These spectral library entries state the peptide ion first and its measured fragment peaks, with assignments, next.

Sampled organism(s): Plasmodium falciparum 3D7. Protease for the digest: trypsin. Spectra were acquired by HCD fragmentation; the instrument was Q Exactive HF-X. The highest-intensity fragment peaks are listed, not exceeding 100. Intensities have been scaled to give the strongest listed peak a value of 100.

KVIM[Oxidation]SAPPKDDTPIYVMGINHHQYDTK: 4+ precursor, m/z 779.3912
214.501,"26"
223.118,"21"
226.156,"19" (int(PK))
228.171,"15" (b2+)
248.161,"100" (y2+)
315.164,"10"
318.133,"14"
323.208,"23" (int(PPK))
341.255,"19" (b3+)
363.189,"19" (y3+)
374.208,"15" (int(PIY))
427.224,"6"
438.233,"7" (int(PPKD))
447.233,"9"
470.263,"7"
473.275,"7" (int(PIYV))
486.221,"11"
526.251,"20" (y4+)
527.264,"7"
544.223,"8"
553.264,"10" (int(PPKDD))
582.360,"13" (b6-CH4SO+)
599.807,"6" (b11++)
630.373,"28"
636.307,"21" (y5-H2O+)
646.359,"60" (b6+)
654.310,"47" (y5+)
781.373,"24"
791.369,"28" (y6+)
803.376,"14" (y13++)
804.400,"12"
823.730,"11" (y21+++)
829.401,"14"
864.445,"14"
867.430,"14"
908.450,"35" (y15++)
928.428,"14" (y7+)
963.464,"17"
1027.488,"10"
1042.471,"26" (y8+)
1073.994,"18" (y18++)
1096.466,"8"
1111.518,"10"
1115.571,"9"
1116.577,"21"
1155.553,"9" (y9+)
1187.070,"9"
1212.568,"27" (y10+)
1235.610,"11"
1243.605,"11"
1283.666,"9"
1343.592,"19"
1344.610,"20"
1359.607,"15"
1442.677,"8" (y12+)
1443.656,"7"
1568.712,"8"
1605.739,"7" (y13+)
Estimated probability: 99%

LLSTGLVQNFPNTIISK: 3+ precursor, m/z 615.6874
129.103,"16" (y1-H2O+)
147.113,"12" (y1+)
157.134,"44"
173.129,"11" (int(LS-CO))
185.129,"21"
199.181,"48" (a2+)
201.125,"13" (int(LS))
227.176,"22" (b2+)
228.135,"13" (int(VQ))
234.146,"17" (y2+)
249.124,"18"
277.119,"28"
313.151,"16" (int(PNT))
331.198,"6"
340.190,"8"
347.230,"15" (y3+)
359.196,"12" (int(LSTG))
386.733,"10" (y7++)
406.161,"30"
408.226,"6"
426.235,"17" (int(PNTI))
454.266,"12" (b5-H2O+)
472.277,"7" (b5+)
539.320,"10" (int(PNTII))
561.369,"8" (y5+)
567.351,"9" (b6-H2O+)
579.326,"26"
585.365,"9" (b6+)
617.322,"12"
666.417,"4" (b7-H2O+)
675.408,"10" (y6+)
684.426,"5" (b7+)
700.365,"5"
705.382,"11"
755.432,"4" (y7-NH3+)
772.457,"100" (y7+)
812.487,"3" (b8+)
818.464,"11"
847.429,"3"
859.498,"5"
883.444,"2"
919.529,"14" (y8+)
926.526,"6" (b9+)
931.541,"6"
1015.611,"10"
1016.577,"4"
1017.549,"3"
1033.569,"13" (y9+)
1060.595,"3"
1144.610,"8" (y10-NH3+)
1157.645,"50"
1161.616,"5" (y10+)
1256.706,"3"
1386.744,"2"
Estimated probability: 99%

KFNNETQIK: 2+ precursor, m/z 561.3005
84.045,"9" (Imm-E-H2O)
84.077,"6"
84.082,"55" (Imm-K-NH3)
86.097,"24" (Imm-L/I)
87.056,"7" (Imm-N)
129.103,"99" (y1-H2O+)
130.087,"25" (y1-NH3+)
147.113,"30" (y1+)
148.060,"16"
148.096,"14"
175.120,"25"
215.429,"34"
218.149,"13"
222.134,"9"
245.125,"11"
260.197,"14" (y2+)
296.170,"9"
301.116,"5"
342.139,"6"
359.165,"18" (b6-NH3++)
370.208,"10"
376.190,"6"
388.143,"8"
407.934,"9"
407.993,"6"
444.242,"6"
447.232,"100"
462.259,"25"
489.303,"6" (y4+)
543.293,"9"
544.247,"15"
545.226,"17"
661.333,"7"
711.803,"5"
732.382,"7" (y6+)
846.422,"15" (y7+)
862.399,"8" (b7+)
904.366,"6"
993.496,"16" (y8+)
994.487,"6"
Estimated probability: 99%

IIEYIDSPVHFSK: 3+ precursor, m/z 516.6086
120.081,"36" (Imm-F)
129.103,"37" (y1-H2O+)
131.071,"52"
136.076,"42" (Imm-Y)
185.165,"33"
199.181,"100" (a2+)
227.176,"28" (b2+)
243.135,"20" (int(IE))
249.160,"23"
265.119,"47" (int(EY-CO))
293.113,"22" (int(EY))
294.183,"20"
356.218,"6" (b3+)
357.702,"5" (y6++)
365.221,"8"
381.212,"10" (y3+)
385.134,"4"
388.189,"5" (int(IEY-H2O))
401.220,"4" (y7++)
406.200,"6" (int(IEY))
436.260,"8"
458.731,"4" (y8++)
482.265,"4"
499.273,"4"
518.274,"19" (y4+)
536.251,"6"
568.286,"6" (int(PVHFS))
622.872,"25"
680.386,"22"
683.320,"6"
704.421,"5"
714.394,"26" (y6+)
723.905,"15"
724.404,"16"
801.427,"25" (y7+)
819.446,"24"
898.439,"8" (y8-H2O+)
916.454,"42" (y8+)
932.538,"8"
989.578,"4"
995.546,"4"
1012.535,"3" (b9-H2O+)
1029.539,"18" (y9+)
1066.587,"6"
1098.617,"3"
1153.624,"5"
1192.592,"6" (y10+)
1193.576,"3"
1213.646,"3"
Estimated probability: 99%

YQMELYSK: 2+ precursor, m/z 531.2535
74.061,"8"
75.045,"7"
84.045,"9" (Imm-E-H2O)
84.082,"30" (Imm-K-NH3)
86.097,"79" (Imm-L/I)
89.061,"6"
129.103,"65" (y1-H2O+)
130.087,"19" (y1-NH3+)
136.076,"100" (Imm-Y)
147.113,"34" (y1+)
181.097,"27"
185.165,"36"
204.135,"43"
213.160,"13"
214.426,"17"
234.146,"13" (y2+)
275.105,"7" (b2-NH3+)
292.131,"11" (b2+)
301.153,"4"
318.178,"7"
319.159,"13"
328.130,"5"
374.175,"7" (int(MEL))
397.211,"8" (y3+)
414.225,"3"
417.237,"2"
432.257,"2"
450.254,"2"
457.214,"3"
485.219,"2"
510.294,"7" (y4+)
588.321,"7"
633.320,"5"
636.322,"3"
639.339,"5" (y5+)
648.353,"6"
662.334,"4"
687.384,"5"
751.339,"4"
761.440,"7"
770.377,"16" (y6+)
774.415,"8"
822.481,"3"
845.460,"4"
860.508,"6"
881.414,"9" (y7-NH3+)
893.507,"2"
898.429,"2" (y7+)
965.489,"3"
1079.583,"3"
Estimated probability: 99%